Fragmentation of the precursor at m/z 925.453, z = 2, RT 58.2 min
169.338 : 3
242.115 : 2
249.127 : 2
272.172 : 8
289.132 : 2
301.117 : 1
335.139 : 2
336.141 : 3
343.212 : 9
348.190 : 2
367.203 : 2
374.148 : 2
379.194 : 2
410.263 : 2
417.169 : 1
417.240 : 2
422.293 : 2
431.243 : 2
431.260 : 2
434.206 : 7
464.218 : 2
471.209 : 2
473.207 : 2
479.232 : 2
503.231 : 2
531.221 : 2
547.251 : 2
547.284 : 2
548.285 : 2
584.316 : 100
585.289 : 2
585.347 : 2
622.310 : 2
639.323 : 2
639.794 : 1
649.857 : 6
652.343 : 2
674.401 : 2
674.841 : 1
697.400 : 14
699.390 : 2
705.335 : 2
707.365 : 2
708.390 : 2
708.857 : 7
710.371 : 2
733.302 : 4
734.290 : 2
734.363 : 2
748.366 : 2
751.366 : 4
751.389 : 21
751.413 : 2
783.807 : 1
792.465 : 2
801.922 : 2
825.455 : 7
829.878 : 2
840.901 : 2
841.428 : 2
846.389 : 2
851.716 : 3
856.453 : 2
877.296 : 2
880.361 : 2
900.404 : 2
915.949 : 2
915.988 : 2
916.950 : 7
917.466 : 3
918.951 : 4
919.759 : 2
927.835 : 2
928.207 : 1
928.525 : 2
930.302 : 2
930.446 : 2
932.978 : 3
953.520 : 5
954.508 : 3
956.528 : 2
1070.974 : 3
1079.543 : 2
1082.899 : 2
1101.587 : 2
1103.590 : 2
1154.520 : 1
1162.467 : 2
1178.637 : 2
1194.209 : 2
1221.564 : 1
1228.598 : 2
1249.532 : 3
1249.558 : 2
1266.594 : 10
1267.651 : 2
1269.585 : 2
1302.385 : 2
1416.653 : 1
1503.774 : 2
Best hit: GNYVNW[Oxidation]FQQIPGSAPR (0.75)
Neutral mass: 1848.891 Da
Fragment annotation: 272.172 = y2 | 343.212 = y3 | 584.316 = y6 | 697.400 = y7 | 825.455 = y8 | 953.520 = y9 | 708.857 = y12++ | 335.139 = b3 | 434.206 = b4 | 1266.594 = b10 | 531.221 = b5-NH3 | 733.302 = b6-NH3 | 880.361 = b7-NH3 | 1249.558 = b10-NH3 | 916.950 = p-NH3++ | 242.115 = int(PGS)

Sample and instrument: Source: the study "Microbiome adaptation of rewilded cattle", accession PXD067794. The analysed material came from Bos taurus. Conditions of this sample: material: feces; setting: rewilded free-ranging herd, forest and coastal foraging; extract: microbial cell protein, in-gel tryptic digest. Cleaved with trypsin. Recorded on timsTOF Pro.